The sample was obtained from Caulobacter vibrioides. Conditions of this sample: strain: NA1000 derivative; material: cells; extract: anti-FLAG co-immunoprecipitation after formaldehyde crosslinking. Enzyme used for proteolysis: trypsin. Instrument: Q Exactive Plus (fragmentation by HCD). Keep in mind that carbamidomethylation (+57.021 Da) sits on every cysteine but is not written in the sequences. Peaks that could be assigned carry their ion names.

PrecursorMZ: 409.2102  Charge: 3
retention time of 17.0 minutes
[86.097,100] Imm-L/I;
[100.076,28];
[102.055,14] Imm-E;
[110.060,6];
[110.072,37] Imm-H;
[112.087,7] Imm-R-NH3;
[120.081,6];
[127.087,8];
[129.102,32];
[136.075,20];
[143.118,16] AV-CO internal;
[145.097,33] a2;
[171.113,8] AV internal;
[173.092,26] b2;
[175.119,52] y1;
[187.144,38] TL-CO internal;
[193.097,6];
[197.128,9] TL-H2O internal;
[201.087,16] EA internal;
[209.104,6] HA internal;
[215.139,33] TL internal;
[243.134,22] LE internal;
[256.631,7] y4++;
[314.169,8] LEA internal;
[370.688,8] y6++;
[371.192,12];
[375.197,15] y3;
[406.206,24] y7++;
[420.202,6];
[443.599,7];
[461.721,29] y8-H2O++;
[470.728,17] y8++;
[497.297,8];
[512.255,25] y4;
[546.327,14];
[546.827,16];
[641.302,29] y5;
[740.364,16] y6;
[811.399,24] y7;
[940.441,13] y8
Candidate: ATLEAVEHAER
Estimated probability: 99%
PTMs: none
Molecular formula: C51H84N16O19
Precursor mass error: -0.9 ppm
Explained intensity: 79%
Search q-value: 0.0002
Protein match: DUF883 domain-containing protein (CCNA_03674, A0A0H3CC69)
Taxon: Caulobacter vibrioides
Observed mass: 1224.609 Da
Specificity: one end was not made by the enzyme